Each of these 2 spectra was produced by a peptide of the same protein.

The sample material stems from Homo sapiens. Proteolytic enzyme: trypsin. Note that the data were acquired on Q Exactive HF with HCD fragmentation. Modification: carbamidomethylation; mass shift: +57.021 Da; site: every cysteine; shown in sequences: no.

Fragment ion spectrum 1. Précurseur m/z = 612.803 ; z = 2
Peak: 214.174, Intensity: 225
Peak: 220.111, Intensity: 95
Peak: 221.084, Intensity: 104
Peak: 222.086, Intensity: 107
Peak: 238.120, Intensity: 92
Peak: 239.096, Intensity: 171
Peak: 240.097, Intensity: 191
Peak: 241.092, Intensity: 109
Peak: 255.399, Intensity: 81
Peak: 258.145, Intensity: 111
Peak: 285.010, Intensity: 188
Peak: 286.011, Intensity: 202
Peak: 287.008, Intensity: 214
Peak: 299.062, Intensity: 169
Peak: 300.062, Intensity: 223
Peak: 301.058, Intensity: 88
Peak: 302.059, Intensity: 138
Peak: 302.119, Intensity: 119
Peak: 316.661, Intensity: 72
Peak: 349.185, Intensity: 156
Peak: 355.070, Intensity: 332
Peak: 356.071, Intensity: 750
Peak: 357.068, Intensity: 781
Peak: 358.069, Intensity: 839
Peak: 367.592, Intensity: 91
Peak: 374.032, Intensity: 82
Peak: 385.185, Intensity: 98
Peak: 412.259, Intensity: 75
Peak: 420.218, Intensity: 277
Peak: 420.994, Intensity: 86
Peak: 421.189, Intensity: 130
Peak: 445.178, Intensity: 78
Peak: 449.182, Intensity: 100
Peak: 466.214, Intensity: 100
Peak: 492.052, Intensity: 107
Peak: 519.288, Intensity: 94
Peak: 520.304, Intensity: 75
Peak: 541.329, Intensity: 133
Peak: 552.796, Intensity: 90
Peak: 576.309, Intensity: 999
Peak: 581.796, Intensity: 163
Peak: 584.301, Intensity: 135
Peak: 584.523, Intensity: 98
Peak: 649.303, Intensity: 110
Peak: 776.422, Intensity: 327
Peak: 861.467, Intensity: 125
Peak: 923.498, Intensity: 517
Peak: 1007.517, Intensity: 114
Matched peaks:
349.185	y3
420.218	y4
519.288	y5
576.309	y6
776.422	y7
923.498	y8
584.301	y10++
302.119	b3
449.182	b4
649.303	b5
238.120	b3-CH4SO
385.185	b4-CH4SO
421.189	a4
258.145	VAS internal
Interpretation: GPM[Oxidation]FK[Lactyl]GVASSR, probability 0.90

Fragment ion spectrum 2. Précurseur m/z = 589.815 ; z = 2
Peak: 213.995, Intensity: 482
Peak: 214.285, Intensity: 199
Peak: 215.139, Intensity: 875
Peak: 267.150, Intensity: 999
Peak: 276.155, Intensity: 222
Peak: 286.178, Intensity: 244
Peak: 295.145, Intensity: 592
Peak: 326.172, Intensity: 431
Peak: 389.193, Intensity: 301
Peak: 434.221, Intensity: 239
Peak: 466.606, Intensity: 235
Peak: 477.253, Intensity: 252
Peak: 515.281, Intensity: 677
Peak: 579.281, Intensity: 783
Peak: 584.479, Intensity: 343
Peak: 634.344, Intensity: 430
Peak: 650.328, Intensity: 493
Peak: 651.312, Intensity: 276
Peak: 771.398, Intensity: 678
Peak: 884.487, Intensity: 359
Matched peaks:
276.155	y2
434.221	y4
634.344	y5
771.398	y6
884.487	y7
295.145	b2
267.150	a2
Interpretation: FFLHK[Lactyl]GTEK, probability 0.90

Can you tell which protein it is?
Histone-lysine N-methyltransferase SETD2 (SETD2, Q9BYW2).